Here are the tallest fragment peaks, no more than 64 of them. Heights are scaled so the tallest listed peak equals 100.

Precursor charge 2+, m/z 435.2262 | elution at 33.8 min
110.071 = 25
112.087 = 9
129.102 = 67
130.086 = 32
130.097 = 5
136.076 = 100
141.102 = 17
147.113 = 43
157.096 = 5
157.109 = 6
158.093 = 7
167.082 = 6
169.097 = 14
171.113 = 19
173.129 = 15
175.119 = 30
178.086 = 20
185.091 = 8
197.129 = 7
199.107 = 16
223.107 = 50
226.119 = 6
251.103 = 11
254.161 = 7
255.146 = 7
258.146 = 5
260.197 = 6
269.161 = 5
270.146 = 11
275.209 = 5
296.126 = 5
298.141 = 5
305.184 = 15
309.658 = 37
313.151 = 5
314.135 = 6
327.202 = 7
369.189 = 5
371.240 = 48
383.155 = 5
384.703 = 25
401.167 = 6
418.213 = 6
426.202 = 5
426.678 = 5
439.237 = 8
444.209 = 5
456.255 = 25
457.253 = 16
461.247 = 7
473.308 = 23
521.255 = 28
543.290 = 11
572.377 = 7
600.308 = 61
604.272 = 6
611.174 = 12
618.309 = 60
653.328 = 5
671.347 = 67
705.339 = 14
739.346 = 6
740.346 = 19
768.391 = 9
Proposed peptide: TPAGSPSPR
ID confidence: very strong
Competing matches: none in contention
Modified residues: none | Formula: C36H60N12O13 | Precursor mass error: -2.8 ppm | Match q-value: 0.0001 | Source protein: Ubiquitin carboxyl-terminal hydrolase 36 (Usp36, B1AQJ2) | Species: Mus musculus | Measured neutral mass: 868.438 Da | Order taken from the database: P6-P8
Ions assigned: 175.119 y1+; 456.255 y4+; 543.290 y5+; 600.308 y6+; 671.347 y7+; 768.391 y8+; 384.703 y8++; 199.107 b2+; 270.146 b3+; 157.109 y1-H2O+; 158.093 y1-NH3+; 254.161 y2-H2O+; 255.146 y2-NH3+; 171.113 a2+; 226.119 int(PAG); 313.151 int(PAGS); 112.087 Imm-R-NH3

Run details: Taxonomy: Mus musculus. The peptides come from proteins digested with trypsin. Instrument = Orbitrap Exploris 480; fragmentation = HCD.